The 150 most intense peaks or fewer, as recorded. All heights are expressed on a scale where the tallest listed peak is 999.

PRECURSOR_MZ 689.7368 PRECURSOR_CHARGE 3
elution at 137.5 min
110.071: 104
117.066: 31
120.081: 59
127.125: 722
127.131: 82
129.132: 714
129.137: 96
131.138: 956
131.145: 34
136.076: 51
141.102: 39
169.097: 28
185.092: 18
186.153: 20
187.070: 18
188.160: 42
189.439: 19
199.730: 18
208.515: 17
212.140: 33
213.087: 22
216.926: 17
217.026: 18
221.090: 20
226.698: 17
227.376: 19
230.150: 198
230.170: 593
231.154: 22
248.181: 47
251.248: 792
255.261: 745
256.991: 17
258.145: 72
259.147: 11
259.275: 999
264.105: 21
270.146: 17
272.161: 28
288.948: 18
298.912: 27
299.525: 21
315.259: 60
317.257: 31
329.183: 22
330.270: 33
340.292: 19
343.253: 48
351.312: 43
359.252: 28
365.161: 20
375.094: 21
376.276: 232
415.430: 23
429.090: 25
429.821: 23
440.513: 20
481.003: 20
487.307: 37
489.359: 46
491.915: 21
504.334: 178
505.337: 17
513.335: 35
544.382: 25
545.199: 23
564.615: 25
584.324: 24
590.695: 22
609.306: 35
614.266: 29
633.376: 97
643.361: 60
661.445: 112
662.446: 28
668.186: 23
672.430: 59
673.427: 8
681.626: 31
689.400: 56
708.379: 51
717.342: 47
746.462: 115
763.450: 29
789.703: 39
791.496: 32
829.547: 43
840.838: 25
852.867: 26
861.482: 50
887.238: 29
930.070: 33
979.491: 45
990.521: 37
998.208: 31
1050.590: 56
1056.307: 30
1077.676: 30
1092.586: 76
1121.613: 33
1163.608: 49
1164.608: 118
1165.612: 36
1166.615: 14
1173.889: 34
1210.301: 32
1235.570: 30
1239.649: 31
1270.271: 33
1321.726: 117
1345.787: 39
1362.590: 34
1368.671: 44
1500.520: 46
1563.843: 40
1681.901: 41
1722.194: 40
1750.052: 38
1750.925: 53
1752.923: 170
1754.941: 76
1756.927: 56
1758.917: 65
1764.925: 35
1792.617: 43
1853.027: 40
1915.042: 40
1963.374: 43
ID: [TMT6plex]-IK[TMT6plex]EFTEDLEQK[TMT6plex]
Assignment confidence: almost certain, 99%
Also possible: nothing close
Molecular formula: C85[13C]12H158N17[15N]3O28; Theoretical neutral mass: 2066.1868 Da; Mass error: +0.9 ppm; Share of listed intensity explained: 41%; Backbone bonds with an ion: 8 of 10; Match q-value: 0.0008; Precursor neutral mass: 2066.189 Da
Interpreted peaks: imm F = 120.081 | reporter = 127.125 | reporter = 127.131 | reporter = 129.132 | reporter = 129.137 | reporter = 131.138 | reporter = 131.145 | cleaved tag = 230.170 | a1 = 315.259 | b1 = 343.253 | y1-NH3 = 359.252 | y1 = 376.276 | y2-NH3 = 487.307 | y2 = 504.334 | y2 13C = 505.337 | y3 = 633.376 | y4 = 746.462 | b3 = 829.547 | y5 = 861.482 | y6 = 990.521 | b5 = 1077.676 | b7 = 1321.726 | b9 = 1563.843

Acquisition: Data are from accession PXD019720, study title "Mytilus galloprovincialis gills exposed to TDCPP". Sample from Mytilus galloprovincialis. Enzyme: trypsin. MS instrument: LTQ Orbitrap Elite.